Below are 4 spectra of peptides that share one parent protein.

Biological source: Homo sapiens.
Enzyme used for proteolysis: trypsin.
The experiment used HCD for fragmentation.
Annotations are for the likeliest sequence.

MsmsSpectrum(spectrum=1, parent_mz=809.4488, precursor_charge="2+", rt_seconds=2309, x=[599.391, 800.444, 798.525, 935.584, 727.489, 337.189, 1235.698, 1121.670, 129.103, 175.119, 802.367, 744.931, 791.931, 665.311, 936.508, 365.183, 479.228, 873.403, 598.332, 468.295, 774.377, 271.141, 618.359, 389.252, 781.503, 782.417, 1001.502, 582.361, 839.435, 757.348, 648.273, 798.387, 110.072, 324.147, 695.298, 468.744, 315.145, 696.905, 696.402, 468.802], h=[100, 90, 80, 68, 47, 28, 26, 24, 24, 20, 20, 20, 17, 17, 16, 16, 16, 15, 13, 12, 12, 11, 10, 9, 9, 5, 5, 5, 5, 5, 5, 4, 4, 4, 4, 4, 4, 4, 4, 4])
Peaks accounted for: 110.072 imm(H), 175.119 y1, 271.141 GVN internal, 324.147 WH internal, 365.183 b4-H2O, 389.252 y3, 468.295 y8++, 479.228 b5-H2O, 582.361 y5-NH3, 599.391 y5, 618.359 y10++, 665.311 b6-H2O, 696.402 y12++, 696.905 y12++ M+1, 727.489 y6, 744.931 y13++, 781.503 y7-NH3, 798.525 y7, 800.444 precursor-H2O++, 802.367 b7-H2O, 873.403 b8-H2O, 935.584 y8, 1001.502 b9-H2O, 1121.670 y9, 1235.698 y10
Interpretation: EPGVNWHAKPLTLR
Probability: 99%
Not ruled out: none

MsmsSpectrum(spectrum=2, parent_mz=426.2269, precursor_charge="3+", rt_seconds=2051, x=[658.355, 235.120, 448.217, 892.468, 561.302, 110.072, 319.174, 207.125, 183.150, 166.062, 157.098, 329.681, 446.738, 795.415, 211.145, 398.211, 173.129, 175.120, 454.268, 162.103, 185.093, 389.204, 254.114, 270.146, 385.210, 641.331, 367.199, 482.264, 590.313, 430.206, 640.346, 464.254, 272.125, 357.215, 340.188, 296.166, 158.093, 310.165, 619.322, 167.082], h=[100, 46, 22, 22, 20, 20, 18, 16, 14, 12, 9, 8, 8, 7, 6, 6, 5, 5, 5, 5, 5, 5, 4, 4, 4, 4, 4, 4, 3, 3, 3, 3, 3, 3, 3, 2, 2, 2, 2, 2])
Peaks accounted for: 110.072 imm(H), 157.098 a2, 158.093 y1-NH3, 167.082 b2-H2O, 175.120 y1, 183.150 LP-CO internal, 185.093 b2, 207.125 PH-CO internal, 211.145 LP internal, 235.120 PH internal, 254.114 b3-H2O, 272.125 b3, 310.165 b6++, 319.174 y3, 329.681 y6++, 340.188 PLE internal, 357.215 a4, 367.199 b4-H2O, 385.210 b4, 389.204 y7-H2O++, 398.211 y7++, 430.206 y4-H2O, 446.738 y8++, 448.217 y4, 454.268 a5, 464.254 b5-H2O, 482.264 b5, 561.302 y5, 590.313 y11++, 619.322 b6, 640.346 y6-H2O, 641.331 y6-NH3, 658.355 y6, 795.415 y7, 892.468 y8
Interpretation: PSSLPHPLEGSR
Probability: 99%
Not ruled out: none

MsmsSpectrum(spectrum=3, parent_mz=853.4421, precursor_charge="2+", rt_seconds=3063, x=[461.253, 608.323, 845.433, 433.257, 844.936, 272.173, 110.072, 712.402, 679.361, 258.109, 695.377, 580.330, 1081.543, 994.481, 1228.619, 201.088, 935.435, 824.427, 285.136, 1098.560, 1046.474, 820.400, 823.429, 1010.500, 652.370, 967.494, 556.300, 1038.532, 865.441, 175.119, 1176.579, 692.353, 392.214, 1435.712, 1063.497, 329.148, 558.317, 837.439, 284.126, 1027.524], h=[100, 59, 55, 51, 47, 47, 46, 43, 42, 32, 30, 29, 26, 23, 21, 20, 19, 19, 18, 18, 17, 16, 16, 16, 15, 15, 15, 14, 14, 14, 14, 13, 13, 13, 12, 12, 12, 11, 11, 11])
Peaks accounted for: 110.072 imm(H), 175.119 y1, 272.173 y2, 285.136 HF internal, 433.257 a4, 461.253 b4, 558.317 y4-NH3, 580.330 a5, 608.323 b5, 679.361 b6, 695.377 y5-NH3, 712.402 y5, 823.429 y6-H2O, 824.427 y6-NH3, 837.439 a7, 844.936 precursor-NH3++, 845.433 precursor-NH3++ M+1, 865.441 b7, 994.481 b8, 1010.500 y7-NH3, 1027.524 y7, 1081.543 y8-NH3, 1098.560 y8
Interpretation: [-17.0265]-QLVHFAWEHFRPR
Probability: 99%
Not ruled out: none

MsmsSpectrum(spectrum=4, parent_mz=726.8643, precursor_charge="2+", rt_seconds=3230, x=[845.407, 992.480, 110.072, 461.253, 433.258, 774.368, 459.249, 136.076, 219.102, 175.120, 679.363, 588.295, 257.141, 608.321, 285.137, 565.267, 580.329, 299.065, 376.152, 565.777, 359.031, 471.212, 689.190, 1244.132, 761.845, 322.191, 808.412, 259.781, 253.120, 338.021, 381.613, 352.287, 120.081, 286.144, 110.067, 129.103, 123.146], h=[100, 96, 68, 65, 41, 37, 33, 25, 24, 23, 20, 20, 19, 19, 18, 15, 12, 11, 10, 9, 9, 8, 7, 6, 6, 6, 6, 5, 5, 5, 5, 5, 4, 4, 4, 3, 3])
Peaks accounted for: 110.072 imm(H), 120.081 imm(F), 175.120 y1, 257.141 HF-CO internal, 285.137 HF internal, 322.191 y2, 433.258 a4, 459.249 y3, 461.253 b4, 565.267 y8++, 580.329 a5, 588.295 y4, 608.321 b5, 679.363 b6, 774.368 y5, 845.407 y6, 992.480 y7
Interpretation: [-17.0265]-QLVHFAWEHFR
Probability: 99%
Not ruled out: none

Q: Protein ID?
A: Opioid growth factor receptor (OGFR, Q9NZT2).

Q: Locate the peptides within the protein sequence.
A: EPGVNWHAKPLTLR (139-152), QLVHFAWEHFR (269-279), QLVHFAWEHFRPR (269-281), PSSLPHPLEGSR (297-308).

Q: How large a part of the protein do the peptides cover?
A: 39 of its 677 residues (6%).